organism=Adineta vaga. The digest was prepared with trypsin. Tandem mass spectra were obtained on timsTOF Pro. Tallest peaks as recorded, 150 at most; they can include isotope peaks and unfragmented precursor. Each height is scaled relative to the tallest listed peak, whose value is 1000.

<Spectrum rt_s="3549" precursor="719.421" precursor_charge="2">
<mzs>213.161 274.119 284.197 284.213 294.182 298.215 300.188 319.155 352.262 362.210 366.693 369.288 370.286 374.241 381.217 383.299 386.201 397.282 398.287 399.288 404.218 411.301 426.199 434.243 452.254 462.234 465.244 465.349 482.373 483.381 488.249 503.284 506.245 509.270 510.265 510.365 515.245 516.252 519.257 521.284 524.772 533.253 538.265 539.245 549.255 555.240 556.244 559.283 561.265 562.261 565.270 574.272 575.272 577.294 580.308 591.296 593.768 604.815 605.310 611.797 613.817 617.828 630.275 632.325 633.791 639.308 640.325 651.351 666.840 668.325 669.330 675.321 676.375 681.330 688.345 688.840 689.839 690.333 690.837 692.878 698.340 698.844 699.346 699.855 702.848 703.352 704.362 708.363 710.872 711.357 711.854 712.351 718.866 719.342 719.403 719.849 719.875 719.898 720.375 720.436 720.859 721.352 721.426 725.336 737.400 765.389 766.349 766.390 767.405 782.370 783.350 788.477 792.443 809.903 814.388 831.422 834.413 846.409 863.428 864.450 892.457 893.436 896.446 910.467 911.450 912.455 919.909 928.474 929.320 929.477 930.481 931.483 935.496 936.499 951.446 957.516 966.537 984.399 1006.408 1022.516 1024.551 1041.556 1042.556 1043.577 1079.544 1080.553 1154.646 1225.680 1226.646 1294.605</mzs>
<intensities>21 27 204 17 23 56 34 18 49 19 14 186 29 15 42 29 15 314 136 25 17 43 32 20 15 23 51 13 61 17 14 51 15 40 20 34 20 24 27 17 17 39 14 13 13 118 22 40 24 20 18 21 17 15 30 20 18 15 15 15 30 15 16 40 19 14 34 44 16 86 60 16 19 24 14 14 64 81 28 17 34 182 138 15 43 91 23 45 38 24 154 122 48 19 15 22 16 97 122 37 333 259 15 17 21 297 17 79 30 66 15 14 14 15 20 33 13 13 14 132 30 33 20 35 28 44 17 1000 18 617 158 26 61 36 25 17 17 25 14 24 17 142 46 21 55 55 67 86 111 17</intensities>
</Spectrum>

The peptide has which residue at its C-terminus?
That is lysine (K).

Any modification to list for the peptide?
Negative.

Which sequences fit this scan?
LVALIPQAEEINK - 99%

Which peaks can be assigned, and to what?
213.161: b2
284.197: b3
298.215: int. ALI
369.288: a4
374.241: y3
397.282: b4
398.287: b4 13C
399.288: b4 13C2
426.199: int. PQAE
482.373: a5
483.381: a5 13C
503.284: y4
510.365: b5
521.284: y9^2
555.240: int. PQAEE
556.244: int. PQAEE 13C
632.325: y5
668.325: int. PQAEEI
669.330: int. PQAEEI 13C
814.388: y7-NH3
831.422: y7
910.467: y8-H2O
911.450: y8-NH3
928.474: y8
929.477: y8 13C
930.481: y8 13C2
931.483: y8 13C3
1041.556: y9
1042.556: y9 13C
1154.646: y10
1225.680: y11

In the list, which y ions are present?
y3, y4, y5, y7, y8, y9, y10 and y11.

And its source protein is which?
DNA helicase (IZO911_LOCUS37608, A0A818WUZ9, Adineta steineri), residues 430 to 442; the same sequence is also encoded elsewhere (other genes: 6).